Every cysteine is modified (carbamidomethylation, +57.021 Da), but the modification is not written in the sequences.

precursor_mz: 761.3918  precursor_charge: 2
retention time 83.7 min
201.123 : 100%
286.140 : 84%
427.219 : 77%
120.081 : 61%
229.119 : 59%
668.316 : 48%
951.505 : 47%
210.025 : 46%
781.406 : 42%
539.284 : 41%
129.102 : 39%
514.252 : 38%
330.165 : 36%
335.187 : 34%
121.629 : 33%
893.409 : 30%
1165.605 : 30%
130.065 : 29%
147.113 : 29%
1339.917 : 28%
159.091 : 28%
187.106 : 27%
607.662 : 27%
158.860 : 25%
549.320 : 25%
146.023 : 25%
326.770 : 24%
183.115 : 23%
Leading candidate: DLGADVGLLEGFTSK
Match probability: 99%
Theoretical neutral mass: 1520.7722 Da; Intensity explained: 54%; Cleavages seen: 9 of 14; Neutral mass: 1520.769 Da; Order not shown by the fragments: D1-L2, D5-V6, G7-L8, G11-F12, T13-S14
Fragment annotation: 147.113 = y1 | 335.187 = y3 | 539.284 = y5 | 668.316 = y6 | 781.406 = y7 | 951.505 = y9 | 1165.605 = y11 | 229.119 = b2 | 286.140 = b3 | 129.102 = y1-H2O | 201.123 = a2 | 120.081 = immonium F

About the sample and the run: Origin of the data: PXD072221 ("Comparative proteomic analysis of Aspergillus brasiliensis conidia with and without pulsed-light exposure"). Species sampled: Aspergillus brasiliensis CBS 101740. Experimental condition: strain: CBS 101740; material: conidia; treatment: untreated control; dose: 0 J/cm2. Digest: trypsin. The data come from Q Exactive HF.